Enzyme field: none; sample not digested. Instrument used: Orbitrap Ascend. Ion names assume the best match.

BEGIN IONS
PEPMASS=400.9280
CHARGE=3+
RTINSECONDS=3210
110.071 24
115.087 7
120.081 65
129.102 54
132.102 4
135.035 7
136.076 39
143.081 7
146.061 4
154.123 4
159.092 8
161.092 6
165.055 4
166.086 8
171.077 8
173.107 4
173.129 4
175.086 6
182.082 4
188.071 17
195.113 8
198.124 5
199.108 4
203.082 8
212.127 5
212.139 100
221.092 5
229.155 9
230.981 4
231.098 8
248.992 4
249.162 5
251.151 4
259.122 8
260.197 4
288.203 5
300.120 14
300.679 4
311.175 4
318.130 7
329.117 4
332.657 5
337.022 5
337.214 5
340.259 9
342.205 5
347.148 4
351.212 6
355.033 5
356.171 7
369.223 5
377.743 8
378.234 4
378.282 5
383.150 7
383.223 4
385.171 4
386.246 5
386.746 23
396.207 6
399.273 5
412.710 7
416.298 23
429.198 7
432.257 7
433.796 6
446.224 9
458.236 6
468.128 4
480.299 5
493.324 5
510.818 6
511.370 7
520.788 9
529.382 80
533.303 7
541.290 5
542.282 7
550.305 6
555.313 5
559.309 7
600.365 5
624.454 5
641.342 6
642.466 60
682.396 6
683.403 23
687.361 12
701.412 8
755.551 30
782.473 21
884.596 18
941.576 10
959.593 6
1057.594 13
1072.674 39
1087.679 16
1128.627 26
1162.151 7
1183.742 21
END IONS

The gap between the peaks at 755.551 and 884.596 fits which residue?
The interval measures 129.045 and matches glutamate (E), residue mass 129.043.

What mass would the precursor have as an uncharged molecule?
Computed: 1199.762 Da. Method: (m/z − 1.00728) × 3.

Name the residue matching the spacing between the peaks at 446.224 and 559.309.
The difference is 113.085, which corresponds to leucine or isoleucine (L/I), residue mass 113.084.

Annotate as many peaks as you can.
132.102 is y(1) +L; 260.197 is y(2) +K; 416.298 is y(3) +R; 529.382 is y(4) +I; 642.466 is y(5) +L; 755.551 is y(6) +L; 378.282 is y(6)++; 884.596 is y(7) +E; 493.324 is y(8)++ +T; 1072.674 is y(9) +S; 446.224 is b(4); 559.309 is b(5) +L; 941.576 is b(8) +LIR; 399.273 is y(3)-NH3; 511.370 is y(4)-H2O; 433.796 is y(7)-H2O++; 198.124 is b(2)-H2O; 199.108 is b(2)-NH3; 429.198 is b(4)-NH3; 542.282 is b(5)-NH3; 300.120 is int. STE-H2O; 318.130 is int. STE; 340.259 is int. LLI

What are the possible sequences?
1. KSTELLIRKL | 0.99